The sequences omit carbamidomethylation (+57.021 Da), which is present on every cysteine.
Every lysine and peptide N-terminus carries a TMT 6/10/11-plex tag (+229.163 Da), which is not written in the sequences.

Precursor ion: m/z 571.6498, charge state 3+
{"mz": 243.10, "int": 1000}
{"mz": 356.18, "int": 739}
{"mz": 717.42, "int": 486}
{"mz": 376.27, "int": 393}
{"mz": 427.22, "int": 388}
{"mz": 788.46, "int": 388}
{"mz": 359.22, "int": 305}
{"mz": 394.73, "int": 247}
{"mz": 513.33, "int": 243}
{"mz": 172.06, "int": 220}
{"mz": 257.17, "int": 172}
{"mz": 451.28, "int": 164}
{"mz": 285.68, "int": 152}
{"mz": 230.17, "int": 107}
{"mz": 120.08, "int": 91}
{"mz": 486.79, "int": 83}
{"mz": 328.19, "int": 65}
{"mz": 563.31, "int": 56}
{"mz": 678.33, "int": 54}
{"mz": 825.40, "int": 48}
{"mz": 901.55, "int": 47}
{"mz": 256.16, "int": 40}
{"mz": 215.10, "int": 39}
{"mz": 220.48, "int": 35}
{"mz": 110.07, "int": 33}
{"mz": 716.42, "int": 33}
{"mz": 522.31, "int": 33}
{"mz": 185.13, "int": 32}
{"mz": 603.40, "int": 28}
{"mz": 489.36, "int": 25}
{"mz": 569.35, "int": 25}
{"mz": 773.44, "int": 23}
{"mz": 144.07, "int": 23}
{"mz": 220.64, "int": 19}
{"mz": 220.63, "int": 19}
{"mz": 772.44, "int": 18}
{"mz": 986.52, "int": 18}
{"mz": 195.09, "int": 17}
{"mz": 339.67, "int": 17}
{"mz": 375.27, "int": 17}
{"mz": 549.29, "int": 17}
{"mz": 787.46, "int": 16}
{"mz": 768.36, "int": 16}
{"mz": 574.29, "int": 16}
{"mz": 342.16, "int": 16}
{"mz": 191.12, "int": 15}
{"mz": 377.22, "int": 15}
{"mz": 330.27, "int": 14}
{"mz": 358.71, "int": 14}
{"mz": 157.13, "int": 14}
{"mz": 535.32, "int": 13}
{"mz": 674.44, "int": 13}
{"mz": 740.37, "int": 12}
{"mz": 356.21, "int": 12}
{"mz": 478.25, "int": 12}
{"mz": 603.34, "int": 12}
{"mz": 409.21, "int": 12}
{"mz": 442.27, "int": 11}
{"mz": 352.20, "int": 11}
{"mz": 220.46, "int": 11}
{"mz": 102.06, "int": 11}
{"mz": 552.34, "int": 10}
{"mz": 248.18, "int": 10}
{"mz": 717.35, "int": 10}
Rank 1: TM[+15.9949]AEFVDANLK
Certainty: high
PTMs: oxidation on M2 | Elemental formula: C70[13C]8H127N15[15N]2O23S | Bonds covered: 8 of 10 | Protein: Universal stress protein (DQK91_14310, A0A6P1ZG32) | Protein positions: 71-81
Identified fragments: immonium E = 102.06 | immonium F = 120.08 | whole tag = 230.17 | y1 = 376.27 | b2 = 478.25 | y2 = 489.36 | b3 = 549.29 | y3 = 603.40 | y4 = 674.44 | b4 = 678.33 | y5-NH3 = 772.44 | b5 = 825.40

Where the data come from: Derived from Oceanidesulfovibrio marinus. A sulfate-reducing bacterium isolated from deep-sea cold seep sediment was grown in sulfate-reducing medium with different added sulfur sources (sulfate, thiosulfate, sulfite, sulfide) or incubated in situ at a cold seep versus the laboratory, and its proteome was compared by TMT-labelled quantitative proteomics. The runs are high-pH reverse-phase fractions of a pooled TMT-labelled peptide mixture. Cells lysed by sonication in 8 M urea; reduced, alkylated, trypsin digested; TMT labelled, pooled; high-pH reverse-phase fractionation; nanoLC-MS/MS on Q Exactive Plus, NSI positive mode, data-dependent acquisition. The sample: run type: fraction series; strain: CS1; material: cells. Digestion of the proteins employed trypsin. Measured on Q Exactive Plus (HCD).